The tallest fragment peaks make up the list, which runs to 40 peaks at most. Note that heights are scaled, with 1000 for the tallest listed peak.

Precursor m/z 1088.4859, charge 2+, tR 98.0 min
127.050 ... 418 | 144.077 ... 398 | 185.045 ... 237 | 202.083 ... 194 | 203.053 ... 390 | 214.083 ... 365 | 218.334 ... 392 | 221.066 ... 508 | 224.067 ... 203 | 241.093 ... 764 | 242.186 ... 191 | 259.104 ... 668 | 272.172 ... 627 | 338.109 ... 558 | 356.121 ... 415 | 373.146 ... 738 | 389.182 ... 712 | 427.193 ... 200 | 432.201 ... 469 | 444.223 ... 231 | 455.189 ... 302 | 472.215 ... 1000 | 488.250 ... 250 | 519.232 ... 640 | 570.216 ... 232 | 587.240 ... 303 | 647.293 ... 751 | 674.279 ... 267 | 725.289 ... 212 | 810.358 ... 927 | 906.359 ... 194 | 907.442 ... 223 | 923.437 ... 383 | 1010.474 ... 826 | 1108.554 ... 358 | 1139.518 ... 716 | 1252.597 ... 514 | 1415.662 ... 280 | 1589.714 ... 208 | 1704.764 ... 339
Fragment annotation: y2 (272.172); y3 (432.201); y4 (519.232); y5 (647.293); y6 (810.358); y7 (923.437); y8 (1010.474); y9 (1139.518); y10 (1252.597); y11 (1415.662); y13 (1589.714); y14 (1704.764); b2 (259.104); b3 (373.146); b4 (472.215); b5 (587.240); b6 (674.279); b2-H2O (241.093); b3-NH3 (356.121); b4-NH3 (455.189); b5-NH3 (570.216); b8-H2O (906.359); a1 (144.077); a4 (444.223); int. SN (202.083)
First choice: [Carbamidomethyl]-NSNVDSSYLESLYQSC[Carbamidomethyl]PR (low)
Observed mass: 2174.957 Da

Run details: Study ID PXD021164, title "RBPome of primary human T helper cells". Taxonomy: Homo sapiens. Recorded for this sample: material: CD4+ T helper cells (TH0 culture); treatment: UV crosslinking; extract: oligo-dT RNA interactome capture eluate, RNase treated. The proteins were cleaved with trypsin. Acquisition: HCD on Q Exactive HF.